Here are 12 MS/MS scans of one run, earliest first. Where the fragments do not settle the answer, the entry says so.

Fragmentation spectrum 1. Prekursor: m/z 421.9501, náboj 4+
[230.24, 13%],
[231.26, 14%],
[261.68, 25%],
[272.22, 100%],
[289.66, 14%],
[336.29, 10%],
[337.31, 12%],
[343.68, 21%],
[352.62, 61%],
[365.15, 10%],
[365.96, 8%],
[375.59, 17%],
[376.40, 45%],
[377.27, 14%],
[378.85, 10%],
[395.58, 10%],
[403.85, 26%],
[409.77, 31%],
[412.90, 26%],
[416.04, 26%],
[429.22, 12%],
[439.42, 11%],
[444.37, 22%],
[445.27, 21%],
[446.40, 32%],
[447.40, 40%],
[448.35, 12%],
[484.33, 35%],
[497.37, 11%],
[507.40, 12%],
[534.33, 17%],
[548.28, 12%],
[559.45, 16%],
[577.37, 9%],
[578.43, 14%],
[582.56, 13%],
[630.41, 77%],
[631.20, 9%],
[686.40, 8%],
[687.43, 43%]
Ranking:
1. [+229.1629]-LTADFRDDPDPR and a calcium ion in place of two protons (+37.947 Da), position not fixed by the fragments: 0.90
Peaks accounted for:
[230.24, 13%] unassigned,
[231.26, 14%] unassigned,
[261.68, 25%] unassigned,
[272.22, 100%] y2,
[289.66, 14%] unassigned,
[336.29, 10%] unassigned,
[337.31, 12%] unassigned,
[343.68, 21%] unassigned,
[352.62, 61%] y8^3+,
[365.15, 10%] unassigned,
[365.96, 8%] unassigned,
[375.59, 17%] unassigned,
[376.40, 45%] y6^2+,
[377.27, 14%] unassigned,
[378.85, 10%] unassigned,
[395.58, 10%] unassigned,
[403.85, 26%] unassigned,
[409.77, 31%] unassigned,
[412.90, 26%] unassigned,
[416.04, 26%] unassigned,
[429.22, 12%] unassigned,
[439.42, 11%] unassigned,
[444.37, 22%] b2,
[445.27, 21%] unassigned,
[446.40, 32%] unassigned,
[447.40, 40%] unassigned,
[448.35, 12%] unassigned,
[484.33, 35%] unassigned,
[497.37, 11%] b3-H2O,
[507.40, 12%] unassigned,
[534.33, 17%] unassigned,
[548.28, 12%] unassigned,
[559.45, 16%] unassigned,
[577.37, 9%] unassigned,
[578.43, 14%] unassigned,
[582.56, 13%] b8^2+,
[630.41, 77%] b4,
[631.20, 9%] unassigned,
[686.40, 8%] unassigned,
[687.43, 43%] unassigned

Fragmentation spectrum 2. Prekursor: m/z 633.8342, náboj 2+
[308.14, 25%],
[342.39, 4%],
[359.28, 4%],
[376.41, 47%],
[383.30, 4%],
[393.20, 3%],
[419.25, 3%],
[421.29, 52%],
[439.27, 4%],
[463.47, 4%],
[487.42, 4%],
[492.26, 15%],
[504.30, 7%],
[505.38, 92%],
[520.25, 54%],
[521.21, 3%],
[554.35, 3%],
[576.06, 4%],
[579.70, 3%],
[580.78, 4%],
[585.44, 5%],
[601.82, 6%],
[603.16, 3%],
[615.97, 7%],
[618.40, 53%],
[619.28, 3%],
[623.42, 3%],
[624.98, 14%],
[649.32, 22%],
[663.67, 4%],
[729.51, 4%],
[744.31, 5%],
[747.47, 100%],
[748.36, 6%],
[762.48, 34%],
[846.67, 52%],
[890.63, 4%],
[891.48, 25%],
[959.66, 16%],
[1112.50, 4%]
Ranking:
1. M[+15.9949]C[+57.0215]LVEIEK[+229.1629]: 0.99
Precursor mass error: -1.9 ppm
Bonds covered: 6 of 7
Peaks accounted for:
[308.14, 25%] b2,
[342.39, 4%] unassigned,
[359.28, 4%] y1-NH3,
[376.41, 47%] y1,
[383.30, 4%] unassigned,
[393.20, 3%] a3,
[419.25, 3%] unassigned,
[421.29, 52%] b3,
[439.27, 4%] unassigned,
[463.47, 4%] unassigned,
[487.42, 4%] y2-H2O,
[492.26, 15%] a4,
[504.30, 7%] unassigned,
[505.38, 92%] y2,
[520.25, 54%] b4,
[521.21, 3%] b4 M+1,
[554.35, 3%] unassigned,
[576.06, 4%] unassigned,
[579.70, 3%] unassigned,
[580.78, 4%] unassigned,
[585.44, 5%] unassigned,
[601.82, 6%] unassigned,
[603.16, 3%] unassigned,
[615.97, 7%] unassigned,
[618.40, 53%] y3,
[619.28, 3%] y3 M+1,
[623.42, 3%] unassigned,
[624.98, 14%] p-H2O^2+,
[649.32, 22%] b5,
[663.67, 4%] unassigned,
[729.51, 4%] y4-H2O,
[744.31, 5%] b6-H2O,
[747.47, 100%] y4,
[748.36, 6%] y4 M+1,
[762.48, 34%] b6,
[846.67, 52%] y5,
[890.63, 4%] unassigned,
[891.48, 25%] b7,
[959.66, 16%] y6,
[1112.50, 4%] unassigned

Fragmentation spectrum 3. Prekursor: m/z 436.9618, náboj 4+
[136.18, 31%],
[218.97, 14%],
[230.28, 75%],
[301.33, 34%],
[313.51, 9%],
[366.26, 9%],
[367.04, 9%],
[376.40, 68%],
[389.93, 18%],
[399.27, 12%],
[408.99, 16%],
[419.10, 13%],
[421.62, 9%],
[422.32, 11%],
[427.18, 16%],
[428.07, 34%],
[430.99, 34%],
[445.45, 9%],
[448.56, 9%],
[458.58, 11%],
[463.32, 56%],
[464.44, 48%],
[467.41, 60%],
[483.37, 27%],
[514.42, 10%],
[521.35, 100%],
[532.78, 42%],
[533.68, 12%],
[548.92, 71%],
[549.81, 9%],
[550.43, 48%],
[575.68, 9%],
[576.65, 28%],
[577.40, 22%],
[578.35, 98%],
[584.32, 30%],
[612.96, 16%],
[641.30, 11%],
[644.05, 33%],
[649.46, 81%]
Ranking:
1. [+229.1629]-AYGGAYDVMSSK[+229.1629], carrying a calcium ion in place of two protons (+37.947 Da) at an undetermined site: 0.90
Peaks accounted for:
[136.18, 31%] immonium Y,
[218.97, 14%] unassigned,
[230.28, 75%] unassigned,
[301.33, 34%] b1,
[313.51, 9%] unassigned,
[366.26, 9%] unassigned,
[367.04, 9%] unassigned,
[376.40, 68%] y1,
[389.93, 18%] unassigned,
[399.27, 12%] unassigned,
[408.99, 16%] unassigned,
[419.10, 13%] unassigned,
[421.62, 9%] unassigned,
[422.32, 11%] unassigned,
[427.18, 16%] unassigned,
[428.07, 34%] unassigned,
[430.99, 34%] unassigned,
[445.45, 9%] unassigned,
[448.56, 9%] unassigned,
[458.58, 11%] unassigned,
[463.32, 56%] y2,
[464.44, 48%] unassigned,
[467.41, 60%] y6^2+,
[483.37, 27%] b7^2+,
[514.42, 10%] unassigned,
[521.35, 100%] b3,
[532.78, 42%] b8^2+,
[533.68, 12%] unassigned,
[548.92, 71%] y7^2+,
[549.81, 9%] unassigned,
[550.43, 48%] y3,
[575.68, 9%] unassigned,
[576.65, 28%] unassigned,
[577.40, 22%] unassigned,
[578.35, 98%] b4,
[584.32, 30%] y8^2+,
[612.96, 16%] y9^2+,
[641.30, 11%] y10^2+,
[644.05, 33%] unassigned,
[649.46, 81%] b5

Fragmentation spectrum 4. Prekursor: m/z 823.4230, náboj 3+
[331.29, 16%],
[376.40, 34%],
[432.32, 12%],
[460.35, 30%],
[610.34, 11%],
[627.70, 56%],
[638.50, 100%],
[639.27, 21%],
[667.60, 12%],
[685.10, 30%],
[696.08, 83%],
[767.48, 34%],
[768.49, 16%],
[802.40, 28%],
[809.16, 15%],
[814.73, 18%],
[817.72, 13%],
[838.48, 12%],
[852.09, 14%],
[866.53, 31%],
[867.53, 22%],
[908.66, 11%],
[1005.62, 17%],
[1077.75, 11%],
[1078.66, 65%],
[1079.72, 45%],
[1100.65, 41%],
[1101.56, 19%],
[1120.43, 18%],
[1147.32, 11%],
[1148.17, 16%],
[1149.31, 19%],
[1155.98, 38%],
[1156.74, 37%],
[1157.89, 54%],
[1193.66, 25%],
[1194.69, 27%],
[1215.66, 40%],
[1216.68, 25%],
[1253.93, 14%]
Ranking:
1. [+229.1629]-TEC[+57.0215]FVPDDK[+229.1629]EEYVK[+229.1629] + a sodium ion in place of a proton (+21.982 Da) (site open): 0.90
Peaks accounted for:
[331.29, 16%] b1,
[376.40, 34%] y1,
[432.32, 12%] a2,
[460.35, 30%] b2,
[610.34, 11%] unassigned,
[627.70, 56%] y6^2+,
[638.50, 100%] y3,
[639.27, 21%] unassigned,
[667.60, 12%] unassigned,
[685.10, 30%] y7^2+,
[696.08, 83%] unassigned,
[767.48, 34%] b4 or y4,
[768.49, 16%] unassigned,
[802.40, 28%] y9^2+,
[809.16, 15%] unassigned,
[814.73, 18%] unassigned,
[817.72, 13%] p-H2O^3+,
[838.48, 12%] a5,
[852.09, 14%] unassigned,
[866.53, 31%] b5,
[867.53, 22%] b5 M+1,
[908.66, 11%] unassigned,
[1005.62, 17%] unassigned,
[1077.75, 11%] unassigned,
[1078.66, 65%] unassigned,
[1079.72, 45%] unassigned,
[1100.65, 41%] b7,
[1101.56, 19%] b7 M+1,
[1120.43, 18%] unassigned,
[1147.32, 11%] unassigned,
[1148.17, 16%] unassigned,
[1149.31, 19%] unassigned,
[1155.98, 38%] unassigned,
[1156.74, 37%] unassigned,
[1157.89, 54%] unassigned,
[1193.66, 25%] unassigned,
[1194.69, 27%] unassigned,
[1215.66, 40%] b8,
[1216.68, 25%] b8 M+1,
[1253.93, 14%] y6

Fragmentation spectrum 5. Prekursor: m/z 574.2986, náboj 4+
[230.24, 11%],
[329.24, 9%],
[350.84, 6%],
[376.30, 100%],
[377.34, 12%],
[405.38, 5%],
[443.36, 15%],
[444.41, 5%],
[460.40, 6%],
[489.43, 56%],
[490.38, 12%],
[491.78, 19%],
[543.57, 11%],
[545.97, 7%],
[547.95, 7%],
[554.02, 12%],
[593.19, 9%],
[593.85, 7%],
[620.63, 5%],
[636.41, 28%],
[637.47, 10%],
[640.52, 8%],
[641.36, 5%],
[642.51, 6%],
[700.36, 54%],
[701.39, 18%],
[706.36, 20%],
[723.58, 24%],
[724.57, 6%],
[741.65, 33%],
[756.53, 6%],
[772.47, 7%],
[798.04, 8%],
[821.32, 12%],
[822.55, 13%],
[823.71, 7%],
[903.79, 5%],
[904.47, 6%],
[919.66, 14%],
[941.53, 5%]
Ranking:
1. [+229.1629]-VNQELAGYTGGDVSFIK[+229.1629], carrying a calcium ion in place of two protons (+37.947 Da) at an undetermined site: 0.90
Peaks accounted for:
[230.24, 11%] unassigned,
[329.24, 9%] b1,
[350.84, 6%] unassigned,
[376.30, 100%] y1,
[377.34, 12%] y1 M+1,
[405.38, 5%] unassigned,
[443.36, 15%] b2,
[444.41, 5%] b2 M+1,
[460.40, 6%] unassigned,
[489.43, 56%] y2,
[490.38, 12%] y2 M+1,
[491.78, 19%] unassigned,
[543.57, 11%] unassigned,
[545.97, 7%] unassigned,
[547.95, 7%] unassigned,
[554.02, 12%] unassigned,
[593.19, 9%] unassigned,
[593.85, 7%] unassigned,
[620.63, 5%] unassigned,
[636.41, 28%] y3,
[637.47, 10%] y3 M+1,
[640.52, 8%] unassigned,
[641.36, 5%] unassigned,
[642.51, 6%] unassigned,
[700.36, 54%] b4,
[701.39, 18%] b4 M+1,
[706.36, 20%] unassigned,
[723.58, 24%] y4,
[724.57, 6%] y4 M+1,
[741.65, 33%] y12^2+,
[756.53, 6%] unassigned,
[772.47, 7%] unassigned,
[798.04, 8%] y13^2+,
[821.32, 12%] unassigned,
[822.55, 13%] y5,
[823.71, 7%] y5 M+1,
[903.79, 5%] unassigned,
[904.47, 6%] unassigned,
[919.66, 14%] unassigned,
[941.53, 5%] b7

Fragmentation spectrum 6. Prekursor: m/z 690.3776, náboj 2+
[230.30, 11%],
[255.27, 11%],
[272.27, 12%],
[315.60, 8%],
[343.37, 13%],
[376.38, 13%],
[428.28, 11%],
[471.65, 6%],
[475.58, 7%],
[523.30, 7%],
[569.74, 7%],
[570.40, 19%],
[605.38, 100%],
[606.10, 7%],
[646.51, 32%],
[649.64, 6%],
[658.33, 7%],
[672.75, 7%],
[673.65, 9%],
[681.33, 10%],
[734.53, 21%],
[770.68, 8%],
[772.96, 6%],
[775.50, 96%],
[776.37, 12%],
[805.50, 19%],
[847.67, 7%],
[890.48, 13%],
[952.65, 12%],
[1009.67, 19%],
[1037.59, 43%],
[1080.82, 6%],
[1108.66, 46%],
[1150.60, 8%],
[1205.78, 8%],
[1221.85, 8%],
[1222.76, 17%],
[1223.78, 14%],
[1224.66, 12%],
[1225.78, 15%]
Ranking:
1. [+229.1629]-LFDQ[+0.9840]AFGVPR: 0.99
Precursor mass error: -3.0 ppm
Bonds covered: 9 of 9
Peaks accounted for:
[230.30, 11%] unassigned,
[255.27, 11%] y2-NH3,
[272.27, 12%] y2,
[315.60, 8%] unassigned,
[343.37, 13%] b1,
[376.38, 13%] unassigned,
[428.28, 11%] y4,
[471.65, 6%] unassigned,
[475.58, 7%] unassigned,
[523.30, 7%] unassigned,
[569.74, 7%] unassigned,
[570.40, 19%] unassigned,
[605.38, 100%] b3,
[606.10, 7%] unassigned,
[646.51, 32%] y6,
[649.64, 6%] unassigned,
[658.33, 7%] unassigned,
[672.75, 7%] unassigned,
[673.65, 9%] unassigned,
[681.33, 10%] p-H2O^2+,
[734.53, 21%] b4,
[770.68, 8%] unassigned,
[772.96, 6%] unassigned,
[775.50, 96%] y7,
[776.37, 12%] y7 M+1,
[805.50, 19%] b5,
[847.67, 7%] unassigned,
[890.48, 13%] y8,
[952.65, 12%] b6,
[1009.67, 19%] b7,
[1037.59, 43%] y9,
[1080.82, 6%] a8,
[1108.66, 46%] b8,
[1150.60, 8%] unassigned,
[1205.78, 8%] b9,
[1221.85, 8%] unassigned,
[1222.76, 17%] unassigned,
[1223.78, 14%] unassigned,
[1224.66, 12%] unassigned,
[1225.78, 15%] unassigned

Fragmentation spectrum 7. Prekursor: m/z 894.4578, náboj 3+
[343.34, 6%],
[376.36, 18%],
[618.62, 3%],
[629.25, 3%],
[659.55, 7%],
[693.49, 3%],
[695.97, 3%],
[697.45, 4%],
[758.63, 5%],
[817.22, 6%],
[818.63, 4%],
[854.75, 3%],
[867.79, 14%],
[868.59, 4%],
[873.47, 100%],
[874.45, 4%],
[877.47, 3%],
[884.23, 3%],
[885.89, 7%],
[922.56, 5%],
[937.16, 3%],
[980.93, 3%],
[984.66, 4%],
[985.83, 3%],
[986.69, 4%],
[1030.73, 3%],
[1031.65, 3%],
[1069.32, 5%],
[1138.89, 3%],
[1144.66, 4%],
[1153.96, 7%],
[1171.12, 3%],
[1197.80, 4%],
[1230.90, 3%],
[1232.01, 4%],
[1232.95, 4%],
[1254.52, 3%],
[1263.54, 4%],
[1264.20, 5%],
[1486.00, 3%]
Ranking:
1. [+229.1629]-LTGSYNTMVGNNEGSM[+15.9949]VLGLK[+229.1629] and a sodium ion in place of a proton (+21.982 Da), position not fixed by the fragments: 0.35
Peaks accounted for:
[343.34, 6%] b1,
[376.36, 18%] y1,
[618.62, 3%] unassigned,
[629.25, 3%] unassigned,
[659.55, 7%] y4,
[693.49, 3%] unassigned,
[695.97, 3%] unassigned,
[697.45, 4%] unassigned,
[758.63, 5%] y5,
[817.22, 6%] b13^2+,
[818.63, 4%] unassigned,
[854.75, 3%] unassigned,
[867.79, 14%] unassigned,
[868.59, 4%] unassigned,
[873.47, 100%] unassigned,
[874.45, 4%] unassigned,
[877.47, 3%] unassigned,
[884.23, 3%] unassigned,
[885.89, 7%] unassigned,
[922.56, 5%] unassigned,
[937.16, 3%] unassigned,
[980.93, 3%] unassigned,
[984.66, 4%] unassigned,
[985.83, 3%] unassigned,
[986.69, 4%] unassigned,
[1030.73, 3%] unassigned,
[1031.65, 3%] unassigned,
[1069.32, 5%] unassigned,
[1138.89, 3%] unassigned,
[1144.66, 4%] b20-H2O^2+,
[1153.96, 7%] unassigned,
[1171.12, 3%] unassigned,
[1197.80, 4%] unassigned,
[1230.90, 3%] unassigned,
[1232.01, 4%] unassigned,
[1232.95, 4%] unassigned,
[1254.52, 3%] unassigned,
[1263.54, 4%] unassigned,
[1264.20, 5%] unassigned,
[1486.00, 3%] y12

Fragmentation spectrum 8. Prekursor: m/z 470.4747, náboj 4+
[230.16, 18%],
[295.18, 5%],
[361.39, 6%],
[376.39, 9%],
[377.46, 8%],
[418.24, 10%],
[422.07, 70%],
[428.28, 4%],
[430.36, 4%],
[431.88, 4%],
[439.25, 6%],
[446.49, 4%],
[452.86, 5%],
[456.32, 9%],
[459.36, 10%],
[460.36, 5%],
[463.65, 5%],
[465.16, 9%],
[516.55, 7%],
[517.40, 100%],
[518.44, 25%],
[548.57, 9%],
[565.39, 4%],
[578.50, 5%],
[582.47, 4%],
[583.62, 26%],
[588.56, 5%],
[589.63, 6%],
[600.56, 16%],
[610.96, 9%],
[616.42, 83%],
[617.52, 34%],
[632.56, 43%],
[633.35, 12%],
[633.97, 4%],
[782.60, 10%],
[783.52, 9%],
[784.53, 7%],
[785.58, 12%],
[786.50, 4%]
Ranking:
1. [+229.1629]-MVGVPAAFDMM[+15.9949]LTGR, carrying a calcium ion in place of two protons (+37.947 Da) at an undetermined site: 0.50
2. [+229.1629]-MVGVPAAFDM[+15.9949]MLTGR, carrying a calcium ion in place of two protons (+37.947 Da) at an undetermined site: 0.40
Peaks accounted for, taking the likeliest candidate:
[230.16, 18%] unassigned,
[295.18, 5%] unassigned,
[361.39, 6%] b1,
[376.39, 9%] unassigned,
[377.46, 8%] unassigned,
[418.24, 10%] unassigned,
[422.07, 70%] unassigned,
[428.28, 4%] unassigned,
[430.36, 4%] unassigned,
[431.88, 4%] unassigned,
[439.25, 6%] y7^2+,
[446.49, 4%] y4,
[452.86, 5%] unassigned,
[456.32, 9%] unassigned,
[459.36, 10%] unassigned,
[460.36, 5%] unassigned,
[463.65, 5%] unassigned,
[465.16, 9%] unassigned,
[516.55, 7%] unassigned,
[517.40, 100%] b3,
[518.44, 25%] b3 M+1,
[548.57, 9%] y9^2+,
[565.39, 4%] unassigned,
[578.50, 5%] b9^2+,
[582.47, 4%] unassigned,
[583.62, 26%] y10^2+,
[588.56, 5%] unassigned,
[589.63, 6%] unassigned,
[600.56, 16%] unassigned,
[610.96, 9%] unassigned,
[616.42, 83%] b4,
[617.52, 34%] b4 M+1,
[632.56, 43%] y11^2+,
[633.35, 12%] unassigned,
[633.97, 4%] unassigned,
[782.60, 10%] unassigned,
[783.52, 9%] unassigned,
[784.53, 7%] unassigned,
[785.58, 12%] unassigned,
[786.50, 4%] unassigned

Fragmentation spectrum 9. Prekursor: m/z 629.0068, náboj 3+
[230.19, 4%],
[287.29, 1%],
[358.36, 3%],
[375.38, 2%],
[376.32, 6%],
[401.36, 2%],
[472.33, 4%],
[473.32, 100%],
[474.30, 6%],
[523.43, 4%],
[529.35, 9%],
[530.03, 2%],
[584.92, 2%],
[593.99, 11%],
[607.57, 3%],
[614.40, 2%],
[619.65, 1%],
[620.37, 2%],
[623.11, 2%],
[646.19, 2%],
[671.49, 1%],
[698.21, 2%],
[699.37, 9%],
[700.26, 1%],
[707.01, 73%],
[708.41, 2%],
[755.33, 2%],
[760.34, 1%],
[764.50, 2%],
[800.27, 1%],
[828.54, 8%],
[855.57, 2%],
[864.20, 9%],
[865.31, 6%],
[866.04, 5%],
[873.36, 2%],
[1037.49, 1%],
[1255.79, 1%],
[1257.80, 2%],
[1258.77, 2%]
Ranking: no reliable match

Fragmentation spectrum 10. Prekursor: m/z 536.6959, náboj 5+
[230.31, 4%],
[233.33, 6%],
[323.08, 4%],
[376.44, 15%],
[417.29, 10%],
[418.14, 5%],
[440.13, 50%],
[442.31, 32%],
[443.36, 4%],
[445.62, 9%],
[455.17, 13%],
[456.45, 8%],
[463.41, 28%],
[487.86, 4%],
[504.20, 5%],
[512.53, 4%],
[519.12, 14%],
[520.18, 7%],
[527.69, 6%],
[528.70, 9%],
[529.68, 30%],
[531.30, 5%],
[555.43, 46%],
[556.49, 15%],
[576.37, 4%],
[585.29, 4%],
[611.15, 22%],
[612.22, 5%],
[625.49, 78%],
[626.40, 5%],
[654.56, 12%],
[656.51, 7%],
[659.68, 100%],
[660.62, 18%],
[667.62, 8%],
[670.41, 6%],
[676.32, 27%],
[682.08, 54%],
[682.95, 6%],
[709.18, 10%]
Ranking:
1. [+229.1629]-VLIVSEDPELPYMRPPLSK[+229.1629] with a calcium ion in place of two protons (+37.947 Da); the site is not settled: 0.90
Peaks accounted for:
[230.31, 4%] unassigned,
[233.33, 6%] unassigned,
[323.08, 4%] unassigned,
[376.44, 15%] y1,
[417.29, 10%] unassigned,
[418.14, 5%] unassigned,
[440.13, 50%] y9^3+,
[442.31, 32%] b2,
[443.36, 4%] b2 M+1,
[445.62, 9%] unassigned,
[455.17, 13%] unassigned,
[456.45, 8%] unassigned,
[463.41, 28%] y2,
[487.86, 4%] unassigned,
[504.20, 5%] unassigned,
[512.53, 4%] unassigned,
[519.12, 14%] unassigned,
[520.18, 7%] unassigned,
[527.69, 6%] unassigned,
[528.70, 9%] unassigned,
[529.68, 30%] y7^2+,
[531.30, 5%] unassigned,
[555.43, 46%] b3,
[556.49, 15%] b3 M+1,
[576.37, 4%] y3,
[585.29, 4%] unassigned,
[611.15, 22%] y8^2+,
[612.22, 5%] unassigned,
[625.49, 78%] b9^2+,
[626.40, 5%] unassigned,
[654.56, 12%] b4,
[656.51, 7%] y4-NH3,
[659.68, 100%] y9^2+,
[660.62, 18%] unassigned,
[667.62, 8%] unassigned,
[670.41, 6%] unassigned,
[676.32, 27%] y15^3+,
[682.08, 54%] b10^2+,
[682.95, 6%] unassigned,
[709.18, 10%] y16^3+

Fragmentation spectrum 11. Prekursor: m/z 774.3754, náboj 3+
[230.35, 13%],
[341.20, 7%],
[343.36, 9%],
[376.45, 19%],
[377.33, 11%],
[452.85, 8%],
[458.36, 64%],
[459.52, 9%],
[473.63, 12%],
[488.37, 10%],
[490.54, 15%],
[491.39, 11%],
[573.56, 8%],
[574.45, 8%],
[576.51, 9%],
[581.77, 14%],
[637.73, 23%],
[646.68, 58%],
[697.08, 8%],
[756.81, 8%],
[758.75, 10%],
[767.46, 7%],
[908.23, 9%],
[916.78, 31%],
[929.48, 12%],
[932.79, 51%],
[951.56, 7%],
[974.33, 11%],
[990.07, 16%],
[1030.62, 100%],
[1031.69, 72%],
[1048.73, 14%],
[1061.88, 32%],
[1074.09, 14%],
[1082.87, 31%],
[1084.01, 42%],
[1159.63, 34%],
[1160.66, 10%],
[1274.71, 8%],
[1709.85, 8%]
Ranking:
1. [+229.1629]-IDFYFDENPYFENK[+229.1629] + a sodium ion in place of a proton (+21.982 Da) (site open): 0.90
Peaks accounted for:
[230.35, 13%] unassigned,
[341.20, 7%] unassigned,
[343.36, 9%] b1,
[376.45, 19%] y1,
[377.33, 11%] unassigned,
[452.85, 8%] unassigned,
[458.36, 64%] b2,
[459.52, 9%] b2 M+1,
[473.63, 12%] unassigned,
[488.37, 10%] unassigned,
[490.54, 15%] y2,
[491.39, 11%] unassigned,
[573.56, 8%] unassigned,
[574.45, 8%] unassigned,
[576.51, 9%] unassigned,
[581.77, 14%] y7^2+,
[637.73, 23%] b8^2+ or y8-H2O^2+,
[646.68, 58%] y8^2+,
[697.08, 8%] unassigned,
[756.81, 8%] unassigned,
[758.75, 10%] b10-H2O^2+,
[767.46, 7%] b10^2+,
[908.23, 9%] unassigned,
[916.78, 31%] b12^2+,
[929.48, 12%] unassigned,
[932.79, 51%] y12^2+,
[951.56, 7%] y5,
[974.33, 11%] unassigned,
[990.07, 16%] y13^2+,
[1030.62, 100%] b6,
[1031.69, 72%] b6 M+1,
[1048.73, 14%] y6,
[1061.88, 32%] unassigned,
[1074.09, 14%] unassigned,
[1082.87, 31%] unassigned,
[1084.01, 42%] unassigned,
[1159.63, 34%] b7,
[1160.66, 10%] b7 M+1,
[1274.71, 8%] y8-NH3,
[1709.85, 8%] unassigned

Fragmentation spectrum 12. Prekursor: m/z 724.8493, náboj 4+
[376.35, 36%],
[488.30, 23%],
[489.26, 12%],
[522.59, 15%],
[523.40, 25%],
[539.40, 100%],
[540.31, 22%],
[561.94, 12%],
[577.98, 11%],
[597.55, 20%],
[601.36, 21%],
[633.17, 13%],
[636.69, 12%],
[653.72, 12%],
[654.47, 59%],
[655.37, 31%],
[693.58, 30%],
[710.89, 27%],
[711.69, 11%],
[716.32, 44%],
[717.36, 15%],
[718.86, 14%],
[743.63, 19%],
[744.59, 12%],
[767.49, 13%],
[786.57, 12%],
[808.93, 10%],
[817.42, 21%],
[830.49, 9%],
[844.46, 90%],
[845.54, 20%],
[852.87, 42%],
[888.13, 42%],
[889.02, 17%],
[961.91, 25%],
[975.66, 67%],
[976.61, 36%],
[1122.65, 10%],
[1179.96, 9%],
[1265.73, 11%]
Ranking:
1. [+229.1629]-EEIDQMFAAFPPDVTGNLDYK[+229.1629] and a calcium ion in place of two protons (+37.947 Da), position not fixed by the fragments: 0.90
Peaks accounted for:
[376.35, 36%] y1,
[488.30, 23%] b2,
[489.26, 12%] unassigned,
[522.59, 15%] unassigned,
[523.40, 25%] unassigned,
[539.40, 100%] y2,
[540.31, 22%] y2 M+1,
[561.94, 12%] b7^2+,
[577.98, 11%] unassigned,
[597.55, 20%] b8^2+,
[601.36, 21%] b3,
[633.17, 13%] unassigned,
[636.69, 12%] unassigned,
[653.72, 12%] unassigned,
[654.47, 59%] y3,
[655.37, 31%] y3 M+1,
[693.58, 30%] unassigned,
[710.89, 27%] unassigned,
[711.69, 11%] unassigned,
[716.32, 44%] b4,
[717.36, 15%] b4 M+1,
[718.86, 14%] unassigned,
[743.63, 19%] y11^2+,
[744.59, 12%] unassigned,
[767.49, 13%] y4,
[786.57, 12%] unassigned,
[808.93, 10%] unassigned,
[817.42, 21%] unassigned,
[830.49, 9%] unassigned,
[844.46, 90%] b5,
[845.54, 20%] b5 M+1,
[852.87, 42%] y13^2+,
[888.13, 42%] y14^2+,
[889.02, 17%] unassigned,
[961.91, 25%] y15^2+,
[975.66, 67%] b6,
[976.61, 36%] b6 M+1,
[1122.65, 10%] b7,
[1179.96, 9%] b19^2+,
[1265.73, 11%] unassigned

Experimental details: Species sampled: Mus musculus. The sample was digested using trypsin. Spectra were acquired by CID fragmentation; the instrument was Orbitrap Fusion. Low-resolution MS/MS; allow 0.5 m/z on fragment masses.